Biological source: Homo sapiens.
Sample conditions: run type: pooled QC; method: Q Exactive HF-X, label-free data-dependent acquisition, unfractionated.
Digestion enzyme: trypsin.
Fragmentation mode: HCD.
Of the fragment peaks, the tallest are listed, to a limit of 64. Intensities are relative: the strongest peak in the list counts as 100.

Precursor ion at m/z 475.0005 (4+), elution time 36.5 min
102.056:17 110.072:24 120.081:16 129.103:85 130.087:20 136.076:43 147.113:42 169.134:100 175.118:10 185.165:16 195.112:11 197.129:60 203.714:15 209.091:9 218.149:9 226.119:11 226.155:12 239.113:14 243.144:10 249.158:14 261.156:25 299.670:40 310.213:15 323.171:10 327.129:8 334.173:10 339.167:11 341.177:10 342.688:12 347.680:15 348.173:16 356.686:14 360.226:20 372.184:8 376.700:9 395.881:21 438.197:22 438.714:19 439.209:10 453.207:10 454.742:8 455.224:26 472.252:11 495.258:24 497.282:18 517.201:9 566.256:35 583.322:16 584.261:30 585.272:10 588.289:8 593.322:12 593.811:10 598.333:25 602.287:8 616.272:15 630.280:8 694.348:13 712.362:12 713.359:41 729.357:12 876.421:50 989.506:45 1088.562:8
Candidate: KPDNKEPVLYDTHVNK (99%)
Intensity explained: 76%
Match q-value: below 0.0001
Source protein: Titin (TTN, Q8WZ42)
Organism: Homo sapiens
Observed mass: 1895.973 Da
Labelled peaks: y1 at 147.113, y2 at 261.156, y3 at 360.226, y4 at 497.282, y5 at 598.333, y5^2 at 299.670, y6 at 713.359, y7 at 876.421, y7^2 at 438.714, y8 at 989.506, y8^2 at 495.258, y9 at 1088.562, y10^2 at 593.322, y10^3 at 395.881, b2 at 226.155, b4 at 455.224, b5 at 583.322, b5^3 at 195.112, b6 at 712.362, b6^2 at 356.686, b8^2 at 454.742, y1-H2O at 129.103, y1-NH3 at 130.087, y2-H2O at 243.144, b3-H2O at 323.171, b4-NH3 at 438.197, b6-H2O at 694.348, b6-H2O^2 at 347.680, b6-NH3^2 at 348.173, PV-CO internal at 169.134, PV internal at 197.129, TH internal at 239.113, PVL internal at 310.213, PDN internal at 327.129, DTHV internal at 453.207, YDTH internal at 517.201, immonium E at 102.056, immonium H at 110.072, immonium Y at 136.076